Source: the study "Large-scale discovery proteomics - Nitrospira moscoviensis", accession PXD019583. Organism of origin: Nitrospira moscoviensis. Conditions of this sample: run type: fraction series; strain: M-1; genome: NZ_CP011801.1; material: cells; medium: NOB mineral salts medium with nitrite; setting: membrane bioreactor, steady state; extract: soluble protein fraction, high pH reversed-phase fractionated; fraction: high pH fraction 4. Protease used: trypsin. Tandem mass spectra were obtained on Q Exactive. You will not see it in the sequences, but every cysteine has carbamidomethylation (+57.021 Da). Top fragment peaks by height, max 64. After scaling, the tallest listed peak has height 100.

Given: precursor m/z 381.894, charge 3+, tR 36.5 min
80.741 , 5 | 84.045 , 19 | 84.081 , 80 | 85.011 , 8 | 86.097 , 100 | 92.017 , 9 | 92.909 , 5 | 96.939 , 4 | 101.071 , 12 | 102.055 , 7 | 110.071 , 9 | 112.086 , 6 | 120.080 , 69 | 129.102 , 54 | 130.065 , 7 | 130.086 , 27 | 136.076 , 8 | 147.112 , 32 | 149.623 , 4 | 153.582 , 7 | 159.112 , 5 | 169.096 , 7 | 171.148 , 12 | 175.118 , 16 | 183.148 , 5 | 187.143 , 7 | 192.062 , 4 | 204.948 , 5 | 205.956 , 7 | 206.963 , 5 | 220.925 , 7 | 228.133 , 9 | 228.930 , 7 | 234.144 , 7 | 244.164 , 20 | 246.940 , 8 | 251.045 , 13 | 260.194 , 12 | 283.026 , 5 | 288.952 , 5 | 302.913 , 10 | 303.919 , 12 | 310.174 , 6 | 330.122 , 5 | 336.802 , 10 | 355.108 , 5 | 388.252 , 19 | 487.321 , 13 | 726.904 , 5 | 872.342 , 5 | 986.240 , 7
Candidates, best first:
#1 TKIQDAVGALK: 0.90
Modified residues: none | Molecular formula: C50H90N14O16 | Calculated mass: 1142.6659 Da | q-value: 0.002 | From protein: Chaperone protein DnaK (dnaK, A0A0K2GDF1) | Protein positions: 558-568 | Taxon: Nitrospira moscoviensis | Neutral mass: 1142.660 Da
Ions assigned:
147.112,y(1)
260.194,y(2)
388.252,y(4)
487.321,y(5)
244.164,y(5)^2+
129.102,y(1)-H2O
130.086,y(1)-NH3
228.133,internal AVG
84.045,imm Q-NH3
84.081,imm K-NH3
86.097,imm L/I
101.071,imm Q